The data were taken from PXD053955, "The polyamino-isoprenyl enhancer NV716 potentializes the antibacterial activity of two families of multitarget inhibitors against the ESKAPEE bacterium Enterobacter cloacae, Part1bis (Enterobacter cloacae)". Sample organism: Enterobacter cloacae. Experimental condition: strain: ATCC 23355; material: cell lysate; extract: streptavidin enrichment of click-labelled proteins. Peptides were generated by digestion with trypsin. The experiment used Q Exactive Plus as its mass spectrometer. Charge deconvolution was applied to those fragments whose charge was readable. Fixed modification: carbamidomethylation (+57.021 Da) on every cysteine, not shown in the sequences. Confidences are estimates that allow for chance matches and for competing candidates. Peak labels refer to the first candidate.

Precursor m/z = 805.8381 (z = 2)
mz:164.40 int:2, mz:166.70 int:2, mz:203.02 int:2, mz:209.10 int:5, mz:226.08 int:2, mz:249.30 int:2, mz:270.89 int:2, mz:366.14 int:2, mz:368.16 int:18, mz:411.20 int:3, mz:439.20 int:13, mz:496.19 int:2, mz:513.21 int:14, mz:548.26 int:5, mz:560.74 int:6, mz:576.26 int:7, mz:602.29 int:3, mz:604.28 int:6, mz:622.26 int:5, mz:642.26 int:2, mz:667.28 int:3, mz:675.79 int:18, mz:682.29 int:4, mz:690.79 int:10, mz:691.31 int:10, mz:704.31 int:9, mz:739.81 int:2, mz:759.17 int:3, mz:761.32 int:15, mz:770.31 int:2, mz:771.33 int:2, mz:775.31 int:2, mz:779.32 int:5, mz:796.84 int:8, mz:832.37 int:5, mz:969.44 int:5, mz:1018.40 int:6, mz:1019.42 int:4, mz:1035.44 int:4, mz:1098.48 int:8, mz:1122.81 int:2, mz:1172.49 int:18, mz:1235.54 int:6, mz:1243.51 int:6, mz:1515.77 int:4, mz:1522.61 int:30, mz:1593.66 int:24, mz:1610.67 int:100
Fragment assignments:
m/z 513.21: y5
m/z 642.26: y6 +E
m/z 779.32: y7 +H
m/z 1035.44: y9 +QQ
m/z 1172.49: y10 +H
m/z 1243.51: y11 +A
m/z 622.26: y11(2+)
m/z 690.79: y12(2+) +H
m/z 368.16: b3 +TEH
m/z 439.20: b4 +A
m/z 576.26: b5 +H
m/z 704.31: b6 +Q
m/z 832.37: b7 +Q
m/z 969.44: b8 +H
m/z 1098.48: b9 +E
m/z 1235.54: b10 +H
m/z 675.79: b11(2+) +D
m/z 761.32: b13(2+) +GN
m/z 496.19: y5-NH3
m/z 1018.40: y9-NH3
m/z 682.29: y12-NH3(2+)
m/z 667.28: b11-NH3(2+)
m/z 411.20: a4
m/z 548.26: a5
m/z 796.84: precursor-H2O(2+)
m/z 1610.67: precursor
m/z 209.10: internal-HA
Candidate sequences:
1) TEHAHQQHEHDGNA	99%
Mods: none
Monoisotopic mass: 1609.6618 Da
Mass error: -0.1 ppm
Intensity explained: 73%
Bonds covered: 11 of 13
Protein match: tRNA (guanine-N(1)-)-methyltransferase (trmD, A0A144JM21)
Organism: Enterobacter cloacae
Measured neutral mass: 1609.662 Da